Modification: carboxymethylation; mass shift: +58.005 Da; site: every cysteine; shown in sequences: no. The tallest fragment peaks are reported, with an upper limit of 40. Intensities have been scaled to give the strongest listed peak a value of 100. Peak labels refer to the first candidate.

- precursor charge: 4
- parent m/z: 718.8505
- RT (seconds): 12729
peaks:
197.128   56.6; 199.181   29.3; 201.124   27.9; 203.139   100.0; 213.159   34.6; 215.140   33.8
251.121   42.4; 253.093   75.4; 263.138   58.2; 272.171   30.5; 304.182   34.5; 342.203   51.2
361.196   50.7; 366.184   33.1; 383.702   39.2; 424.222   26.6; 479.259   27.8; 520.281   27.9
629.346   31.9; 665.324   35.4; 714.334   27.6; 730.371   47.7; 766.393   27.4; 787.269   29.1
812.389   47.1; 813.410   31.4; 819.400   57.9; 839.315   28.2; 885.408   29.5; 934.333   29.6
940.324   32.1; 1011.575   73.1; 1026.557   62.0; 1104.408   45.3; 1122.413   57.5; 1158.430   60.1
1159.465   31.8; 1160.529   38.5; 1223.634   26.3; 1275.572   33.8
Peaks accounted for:
361.196 → y2+ +WR
819.400 → y6+
1160.529 → y9+ +FGH
1275.572 → y10+ +D
253.093 → b2+ +HD
479.259 → b4+ +II
665.324 → b6+ +GE
812.389 → b7+ +F
520.281 → b9++ +KV
714.334 → precursor-H2O++++
342.203 → internal-DII
Hits:
1. HDIIGEFKVPM[+15.9949]NTVDFGHVTEEWR (high, 90%)
Modified residues: oxidation on M11
Elemental formula: C129H190N34O39S
Calculated monoisotopic mass: 2871.3650 Da
Precursor mass error: +2.7 ppm
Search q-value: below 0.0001
Stretches of unproven order: H1-D2, G5-E6, K8-V9, P10-V14, F16-H18, V19-E22, W23-R24

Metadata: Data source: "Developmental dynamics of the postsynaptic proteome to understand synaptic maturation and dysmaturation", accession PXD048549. The study covers Callithrix jacchus and Mus musculus. Sample conditions: health: normal; time: adult; extract: postsynaptic density fraction. Digestion: trypsin. The instrument in this experiment was Q Exactive HF-X; ions were fragmented by HCD.